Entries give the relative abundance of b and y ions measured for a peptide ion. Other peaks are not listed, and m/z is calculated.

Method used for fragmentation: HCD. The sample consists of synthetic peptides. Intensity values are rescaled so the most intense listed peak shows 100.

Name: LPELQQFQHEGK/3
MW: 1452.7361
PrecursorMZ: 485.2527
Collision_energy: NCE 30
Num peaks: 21
147.113 20 y_1
204.134 17 y_2
211.144 14 b_2
235.622 2 y_4(2+)
333.177 9 y_3
340.187 14 b_3
373.185 4 y_6(2+)
453.271 3 b_4
470.236 18 y_4
501.244 7 y_8(2+)
557.786 23 y_9(2+)
561.291 6 b_9(2+)
598.294 13 y_5
622.307 30 y_10(2+)
654.323 5 b_11(2+)
670.833 100 y_11(2+)
709.388 4 b_6
745.363 13 y_6
873.421 9 y_7
1001.480 4 y_8
1114.564 5 y_9

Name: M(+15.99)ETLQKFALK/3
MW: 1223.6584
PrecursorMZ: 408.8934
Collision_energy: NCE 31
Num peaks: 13
147.113 79 y_1
239.655 13 y_4(2+)
260.197 46 y_2
277.085 19 b_2
303.702 15 y_5(2+)
331.234 57 y_3
367.732 5 y_6(2+)
378.133 12 b_3
424.274 25 y_7(2+)
474.797 29 y_8(2+)
478.302 100 y_4
606.397 41 y_5
734.456 21 y_6

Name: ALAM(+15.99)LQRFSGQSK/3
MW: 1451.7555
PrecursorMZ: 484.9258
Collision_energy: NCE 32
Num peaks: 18
147.113 10 y_1
185.128 28 b_2
234.145 17 y_2
256.166 5 b_3
403.201 1 b_4
405.217 4 y_7(2+)
419.225 6 y_4
469.246 10 y_8(2+)
506.257 6 y_5
525.788 27 y_9(2+)
599.306 26 y_10(2+)
634.824 100 y_11(2+)
653.325 6 y_6
691.366 8 y_12(2+)
809.426 4 y_7
937.485 4 y_8
1034.545 1 b_9
1050.569 7 y_9

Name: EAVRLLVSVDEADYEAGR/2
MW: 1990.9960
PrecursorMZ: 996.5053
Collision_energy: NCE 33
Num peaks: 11
175.119 44 y_1
303.178 32 y_3
456.257 21 b_4
595.283 100 y_5
781.348 16 y_7
910.390 53 y_8
931.984 27 y_17(2+)
1082.620 53 b_10
1310.586 17 y_12
1397.727 86 b_13
1423.670 17 y_13

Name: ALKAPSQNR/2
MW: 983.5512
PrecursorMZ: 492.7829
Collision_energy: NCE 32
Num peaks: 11
175.119 5 y_1
185.128 3 b_2
301.156 8 y_5(2+)
313.223 5 b_3
384.261 27 b_4
400.722 18 y_7(2+)
457.264 3 y_8(2+)
504.252 4 y_4
601.305 100 y_5
672.342 59 y_6
800.437 21 y_7